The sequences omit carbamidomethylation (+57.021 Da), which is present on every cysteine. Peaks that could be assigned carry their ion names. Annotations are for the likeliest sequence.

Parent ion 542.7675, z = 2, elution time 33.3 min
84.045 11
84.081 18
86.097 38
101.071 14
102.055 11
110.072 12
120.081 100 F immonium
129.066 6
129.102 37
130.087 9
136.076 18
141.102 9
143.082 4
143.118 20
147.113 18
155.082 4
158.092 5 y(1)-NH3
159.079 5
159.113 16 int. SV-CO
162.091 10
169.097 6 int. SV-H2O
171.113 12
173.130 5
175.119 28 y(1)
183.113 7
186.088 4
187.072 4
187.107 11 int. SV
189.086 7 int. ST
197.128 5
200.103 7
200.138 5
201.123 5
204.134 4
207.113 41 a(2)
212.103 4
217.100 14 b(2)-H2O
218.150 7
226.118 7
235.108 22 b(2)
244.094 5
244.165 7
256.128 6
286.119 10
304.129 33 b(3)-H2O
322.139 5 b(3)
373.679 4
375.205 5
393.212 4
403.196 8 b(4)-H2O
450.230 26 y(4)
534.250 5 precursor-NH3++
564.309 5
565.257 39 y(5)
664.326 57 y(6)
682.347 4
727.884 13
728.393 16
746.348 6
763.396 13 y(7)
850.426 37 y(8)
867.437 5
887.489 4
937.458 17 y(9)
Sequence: FSSVVDSTSR
Probability: 99%
Formula: C45H73N13O18; Matched intensity: 54%; Bonds covered: 7 of 9; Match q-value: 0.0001; Source protein: Mannitol 1-phosphate dehydrogenase, partial (MPDH3, D7G793); Protein's organism: Ectocarpus siliculosus

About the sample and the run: The biological material was derived from Ectocarpus siliculosus. Cleaved with trypsin. Spectra were acquired by HCD fragmentation; the instrument was Q Exactive HF-X.